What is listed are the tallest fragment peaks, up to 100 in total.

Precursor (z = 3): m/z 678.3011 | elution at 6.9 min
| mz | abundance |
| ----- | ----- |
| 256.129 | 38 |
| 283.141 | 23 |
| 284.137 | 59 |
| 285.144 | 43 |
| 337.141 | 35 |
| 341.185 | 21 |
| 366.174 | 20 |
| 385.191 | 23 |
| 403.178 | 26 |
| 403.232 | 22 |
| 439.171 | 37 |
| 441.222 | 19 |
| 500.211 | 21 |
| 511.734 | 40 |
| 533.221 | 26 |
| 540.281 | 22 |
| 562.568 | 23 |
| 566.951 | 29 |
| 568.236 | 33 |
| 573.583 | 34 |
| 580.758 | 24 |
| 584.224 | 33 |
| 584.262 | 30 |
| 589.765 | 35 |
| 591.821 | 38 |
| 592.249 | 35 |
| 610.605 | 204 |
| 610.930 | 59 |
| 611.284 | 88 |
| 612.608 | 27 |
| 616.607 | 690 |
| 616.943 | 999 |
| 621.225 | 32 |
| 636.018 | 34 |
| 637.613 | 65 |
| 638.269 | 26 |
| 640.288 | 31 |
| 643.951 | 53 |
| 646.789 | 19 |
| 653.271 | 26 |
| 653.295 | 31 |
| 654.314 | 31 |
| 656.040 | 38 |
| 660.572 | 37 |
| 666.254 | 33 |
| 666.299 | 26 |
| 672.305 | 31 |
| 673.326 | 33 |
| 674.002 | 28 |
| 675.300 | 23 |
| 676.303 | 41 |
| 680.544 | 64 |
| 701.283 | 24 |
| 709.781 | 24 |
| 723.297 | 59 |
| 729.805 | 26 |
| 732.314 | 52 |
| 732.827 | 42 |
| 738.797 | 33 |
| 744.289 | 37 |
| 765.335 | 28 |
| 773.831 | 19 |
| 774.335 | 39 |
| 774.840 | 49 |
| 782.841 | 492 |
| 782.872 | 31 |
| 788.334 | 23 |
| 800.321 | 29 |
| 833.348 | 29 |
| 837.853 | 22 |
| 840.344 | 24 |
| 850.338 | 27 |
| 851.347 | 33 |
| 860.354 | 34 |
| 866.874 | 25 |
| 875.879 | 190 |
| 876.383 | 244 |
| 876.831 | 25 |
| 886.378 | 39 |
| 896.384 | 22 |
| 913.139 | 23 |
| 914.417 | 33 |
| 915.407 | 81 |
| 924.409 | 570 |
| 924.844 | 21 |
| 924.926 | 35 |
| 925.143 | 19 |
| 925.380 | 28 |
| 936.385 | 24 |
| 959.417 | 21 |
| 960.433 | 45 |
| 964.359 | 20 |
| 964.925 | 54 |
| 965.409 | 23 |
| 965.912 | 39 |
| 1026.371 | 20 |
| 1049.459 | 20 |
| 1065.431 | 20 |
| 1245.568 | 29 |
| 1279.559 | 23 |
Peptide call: NAPWTNGNEHENEHQQK, confident
Modifications: none
Elemental formula: C84H121N29O31
Calculated monoisotopic mass: 2031.8783 Da
Error: +1.5 ppm
Cleavages seen: 11 of 16
Order not shown by the fragments: H10-E13, Q15-K17
Assigned peaks: 403.23 is y3, 540.28 is y4, 1049.46 is y8, 589.77 is y9(2+), 646.79 is y10(2+), 675.30 is y11(2+), 732.31 is y12(2+), 782.84 is y13(2+), 875.88 is y14(2+), 924.41 is y15(2+), 616.61 is y15(3+), 640.29 is y16(3+), 283.14 is b3, 580.76 is y9-18(2+), 638.27 is y10-17(2+), 773.83 is y13-18(2+), 774.34 is y13-17(2+), 866.87 is y14-18(2+), 915.41 is y15-18(2+), 666.30 is b6-18, 738.80 is b13-17(2+), 672.31 is prec-18(3+), 385.19 is internal-PWT, 616.94 is y15(3+) iso1, 774.84 is y13-17(2+) iso1, 876.38 is y14(2+) iso1

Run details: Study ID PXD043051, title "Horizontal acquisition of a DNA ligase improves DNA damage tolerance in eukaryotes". Sample origin: Adineta vaga. The sample: material: whole animal soluble protein extract. Digestion protease: trypsin. Acquisition instrument: timsTOF Pro.